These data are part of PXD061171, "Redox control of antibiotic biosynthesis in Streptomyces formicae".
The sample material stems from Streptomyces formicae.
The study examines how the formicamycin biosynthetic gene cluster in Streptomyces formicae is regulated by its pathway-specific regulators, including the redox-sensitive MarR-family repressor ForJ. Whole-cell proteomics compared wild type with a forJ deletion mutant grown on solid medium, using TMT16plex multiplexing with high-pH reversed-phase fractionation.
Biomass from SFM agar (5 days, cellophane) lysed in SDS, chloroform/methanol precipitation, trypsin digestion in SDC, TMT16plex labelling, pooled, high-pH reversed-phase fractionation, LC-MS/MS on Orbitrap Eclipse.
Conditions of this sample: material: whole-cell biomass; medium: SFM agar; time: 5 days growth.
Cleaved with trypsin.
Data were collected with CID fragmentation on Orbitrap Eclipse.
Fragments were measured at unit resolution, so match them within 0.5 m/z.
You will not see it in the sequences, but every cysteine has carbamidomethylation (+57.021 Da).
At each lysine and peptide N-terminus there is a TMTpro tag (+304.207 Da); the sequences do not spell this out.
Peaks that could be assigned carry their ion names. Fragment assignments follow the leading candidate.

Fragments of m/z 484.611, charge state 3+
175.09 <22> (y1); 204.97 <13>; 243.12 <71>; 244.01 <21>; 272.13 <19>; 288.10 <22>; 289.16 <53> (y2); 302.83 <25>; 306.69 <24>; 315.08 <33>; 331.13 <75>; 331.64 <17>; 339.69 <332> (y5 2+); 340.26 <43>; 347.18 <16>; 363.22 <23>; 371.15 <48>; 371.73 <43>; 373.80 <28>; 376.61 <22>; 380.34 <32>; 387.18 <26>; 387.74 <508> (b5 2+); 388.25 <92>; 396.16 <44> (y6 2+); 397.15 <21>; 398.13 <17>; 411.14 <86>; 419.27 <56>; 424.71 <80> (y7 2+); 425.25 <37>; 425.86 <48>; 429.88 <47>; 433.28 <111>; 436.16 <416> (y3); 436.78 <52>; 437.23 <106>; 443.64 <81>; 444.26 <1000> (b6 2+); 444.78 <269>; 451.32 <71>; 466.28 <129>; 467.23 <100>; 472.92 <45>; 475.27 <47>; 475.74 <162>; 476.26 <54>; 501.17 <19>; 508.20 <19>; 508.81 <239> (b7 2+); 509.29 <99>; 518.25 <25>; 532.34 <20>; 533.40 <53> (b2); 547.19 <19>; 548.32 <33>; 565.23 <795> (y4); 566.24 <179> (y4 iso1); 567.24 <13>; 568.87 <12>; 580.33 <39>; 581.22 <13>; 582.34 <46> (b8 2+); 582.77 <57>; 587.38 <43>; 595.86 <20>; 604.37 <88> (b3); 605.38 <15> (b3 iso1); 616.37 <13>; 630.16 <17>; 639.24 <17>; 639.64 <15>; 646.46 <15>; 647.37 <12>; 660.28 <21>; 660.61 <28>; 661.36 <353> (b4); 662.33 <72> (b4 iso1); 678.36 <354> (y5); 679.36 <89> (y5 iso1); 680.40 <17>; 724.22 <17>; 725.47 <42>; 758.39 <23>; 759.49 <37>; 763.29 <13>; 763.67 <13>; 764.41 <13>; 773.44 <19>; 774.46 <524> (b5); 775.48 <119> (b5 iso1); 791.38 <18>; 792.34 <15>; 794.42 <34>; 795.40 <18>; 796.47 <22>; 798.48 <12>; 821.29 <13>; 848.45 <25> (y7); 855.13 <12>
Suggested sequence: DLAGLIEFNR, 0.99
Elemental formula: C59[13C]7H107N15[15N]2O19
Intensity explained: 63%
Bonds covered: 8 of 9
Protein: N-carbamoylputrescine amidase (KY5_6137c, A0A291QI86)
Species: Streptomyces formicae
Order taken from the database: D1-L2